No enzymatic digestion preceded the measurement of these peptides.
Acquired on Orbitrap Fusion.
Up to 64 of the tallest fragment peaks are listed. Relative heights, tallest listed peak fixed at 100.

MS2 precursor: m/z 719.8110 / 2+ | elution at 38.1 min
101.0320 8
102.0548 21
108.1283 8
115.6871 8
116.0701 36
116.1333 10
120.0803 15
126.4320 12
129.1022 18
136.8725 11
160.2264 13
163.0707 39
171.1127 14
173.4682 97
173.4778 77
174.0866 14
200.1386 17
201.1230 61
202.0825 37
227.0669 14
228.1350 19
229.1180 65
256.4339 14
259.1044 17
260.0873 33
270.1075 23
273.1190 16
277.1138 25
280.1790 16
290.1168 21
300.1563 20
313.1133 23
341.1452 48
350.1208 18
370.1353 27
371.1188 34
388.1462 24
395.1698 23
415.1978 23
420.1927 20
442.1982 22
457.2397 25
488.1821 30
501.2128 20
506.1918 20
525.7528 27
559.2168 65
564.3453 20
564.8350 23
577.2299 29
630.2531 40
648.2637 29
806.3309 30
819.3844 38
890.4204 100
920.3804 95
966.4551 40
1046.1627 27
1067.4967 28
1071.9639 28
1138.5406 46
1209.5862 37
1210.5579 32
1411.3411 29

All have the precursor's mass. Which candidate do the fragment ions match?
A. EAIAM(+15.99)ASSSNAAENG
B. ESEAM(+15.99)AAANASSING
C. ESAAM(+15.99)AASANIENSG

ESAAM(+15.99)AASANIENSG, labeled C. Count of matched b and y ions: 0 for A, 0 for B and 7 for C.

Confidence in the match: 99%
Identified fragments: 102.0548 a1; 163.0707 y2; 259.1044 y3-H2O; 260.0873 y3-NH3; 270.1075 b3-H2O; 273.1190 int(SAN); 277.1138 y3; 290.1168 int(AAM(+15.99)); 341.1452 b4-H2O; 388.1462 y4-H2O; 488.1821 b5-H2O; 506.1918 b5; 559.2168 b6-H2O; 577.2299 b6; 630.2531 b7-H2O; 648.2637 b7; 806.3309 b9; 920.3804 b10